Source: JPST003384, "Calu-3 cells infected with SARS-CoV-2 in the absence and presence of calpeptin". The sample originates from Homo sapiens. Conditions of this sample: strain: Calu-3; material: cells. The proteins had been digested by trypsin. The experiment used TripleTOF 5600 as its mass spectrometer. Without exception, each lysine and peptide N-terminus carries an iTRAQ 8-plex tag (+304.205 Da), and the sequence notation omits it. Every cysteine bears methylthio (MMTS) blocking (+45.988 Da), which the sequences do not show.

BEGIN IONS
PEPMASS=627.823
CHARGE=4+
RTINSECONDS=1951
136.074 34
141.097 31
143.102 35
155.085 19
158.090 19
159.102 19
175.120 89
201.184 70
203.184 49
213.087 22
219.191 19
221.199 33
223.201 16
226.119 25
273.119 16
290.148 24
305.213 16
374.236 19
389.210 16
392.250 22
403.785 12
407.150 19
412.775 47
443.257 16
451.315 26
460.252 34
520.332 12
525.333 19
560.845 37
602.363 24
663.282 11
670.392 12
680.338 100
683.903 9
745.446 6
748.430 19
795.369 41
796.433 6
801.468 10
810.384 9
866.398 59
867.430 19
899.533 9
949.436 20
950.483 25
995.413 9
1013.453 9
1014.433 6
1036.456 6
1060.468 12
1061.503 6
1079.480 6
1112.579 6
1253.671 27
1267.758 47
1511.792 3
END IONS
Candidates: {"SKPGAAM(ox)VEM(ox)ADGYAVDR": 0.99}
Elemental formula: C92[13C]14H174N28[15N]2O35S2
Monoisotopic mass: 2507.2610 Da
Intensity explained: 50%
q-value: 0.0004
From protein: Heterogeneous nuclear ribonucleoprotein L (HNRNPL, P14866)
Protein's organism: Homo sapiens
Measured neutral mass: 2507.263 Da
Stretches of unproven order: P3-A5, M7-V8, G13-Y14
Annotated peaks:
y6 680.338
y1 175.120
y8 866.398
b2²⁺ 412.775
y7 795.369
b6²⁺ 560.845
immonium Y 136.074
y4 460.252
internal PGA 226.119
y2 290.148
b1 392.250
y9-CH4SO 949.436
b5²⁺ 525.333
y1-NH3 158.090
b9²⁺ 748.430
y3 389.210
y2-NH3 273.119
cleaved tag 305.213
b8²⁺ 683.903
y9-H2O 995.413
y9 1013.453